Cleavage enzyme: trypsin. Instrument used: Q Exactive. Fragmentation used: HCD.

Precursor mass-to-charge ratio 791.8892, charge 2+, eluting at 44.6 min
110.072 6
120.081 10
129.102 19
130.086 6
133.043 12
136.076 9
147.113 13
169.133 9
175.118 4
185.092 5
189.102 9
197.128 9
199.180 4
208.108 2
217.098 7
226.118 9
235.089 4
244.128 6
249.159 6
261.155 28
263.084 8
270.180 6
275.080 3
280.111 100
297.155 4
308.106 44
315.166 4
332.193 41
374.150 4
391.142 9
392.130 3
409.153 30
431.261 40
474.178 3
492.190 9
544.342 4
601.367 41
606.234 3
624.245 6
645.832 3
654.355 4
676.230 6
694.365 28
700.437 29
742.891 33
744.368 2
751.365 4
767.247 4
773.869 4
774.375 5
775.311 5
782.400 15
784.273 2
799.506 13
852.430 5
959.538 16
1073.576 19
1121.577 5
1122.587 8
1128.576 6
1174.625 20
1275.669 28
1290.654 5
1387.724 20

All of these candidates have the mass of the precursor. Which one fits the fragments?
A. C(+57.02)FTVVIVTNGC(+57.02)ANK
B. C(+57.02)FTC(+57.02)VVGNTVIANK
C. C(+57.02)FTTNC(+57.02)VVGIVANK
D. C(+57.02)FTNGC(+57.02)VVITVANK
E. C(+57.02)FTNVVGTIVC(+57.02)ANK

C fits best. The b and y ion matches total 7 for A, 8 for B, 16 for C, 8 for D and 7 for E.

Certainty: 0.99
Matched peaks:
120.081  immonium F
129.102  y1-H2O
130.086  y1-NH3
133.043  a1
147.113  y1
244.128  y2-NH3
261.155  y2
270.180  internal VGI
275.080  internal NC(+57.02)
280.111  a2
308.106  b2
315.166  y3-NH3
332.193  y3
374.150  internal NC(+57.02)V
391.142  b3-H2O
409.153  b3
431.261  y4
492.190  b4-H2O
544.342  y5
601.367  y6
606.234  b5-H2O
624.245  b5
700.437  y7
767.247  b6-NH3
784.273  b6
799.506  y8
959.538  y9
1073.576  y10
1174.625  y11
1275.669  y12